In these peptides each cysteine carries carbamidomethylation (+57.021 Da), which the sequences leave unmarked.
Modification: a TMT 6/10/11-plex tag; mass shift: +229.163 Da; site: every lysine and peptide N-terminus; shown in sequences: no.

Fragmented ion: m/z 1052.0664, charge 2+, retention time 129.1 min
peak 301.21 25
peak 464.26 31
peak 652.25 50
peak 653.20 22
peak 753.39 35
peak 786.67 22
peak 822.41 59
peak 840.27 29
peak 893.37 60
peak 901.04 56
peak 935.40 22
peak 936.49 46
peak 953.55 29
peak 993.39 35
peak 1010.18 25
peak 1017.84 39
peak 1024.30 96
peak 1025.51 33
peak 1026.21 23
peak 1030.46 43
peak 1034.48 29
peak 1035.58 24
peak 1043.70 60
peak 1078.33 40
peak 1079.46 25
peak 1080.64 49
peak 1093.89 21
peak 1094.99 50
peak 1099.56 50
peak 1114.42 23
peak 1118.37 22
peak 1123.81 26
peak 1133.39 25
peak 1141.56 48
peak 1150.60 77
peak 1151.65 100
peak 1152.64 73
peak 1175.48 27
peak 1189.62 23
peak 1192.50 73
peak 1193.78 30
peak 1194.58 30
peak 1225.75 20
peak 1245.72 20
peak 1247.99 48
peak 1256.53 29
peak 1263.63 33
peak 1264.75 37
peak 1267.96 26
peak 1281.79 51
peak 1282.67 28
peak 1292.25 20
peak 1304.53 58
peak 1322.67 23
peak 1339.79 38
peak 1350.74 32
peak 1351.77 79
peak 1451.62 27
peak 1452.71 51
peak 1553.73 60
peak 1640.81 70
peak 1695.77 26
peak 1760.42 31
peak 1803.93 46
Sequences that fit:
1. AYSTTSIASVAGLTAAAYR - 99%
Mods: only the fixed ones | Elemental formula: C90[13C]4H152N23[15N]O30 | Precursor error: -1.3 ppm | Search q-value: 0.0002 | Organism: Homo sapiens | Observed mass: 2102.118 Da
Labelled peaks: 1150.60: y12 | 893.37: y9 | 822.41: y8 | 652.25: y6 or b4 | 753.39: b5 | 1263.63: y13 | 1350.74: y14 | 464.26: b2 | 840.27: b6 | 953.55: b7 | 1451.62: y15 or b13 | 301.21: b1 | 935.40: b7-H2O

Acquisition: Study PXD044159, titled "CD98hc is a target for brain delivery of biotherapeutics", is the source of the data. The sample was sourced from Homo sapiens. Digestion enzyme: trypsin. Mass spectrometer: Orbitrap Fusion. Fragmentation method: CID. Fragment tolerance: 0.5 m/z.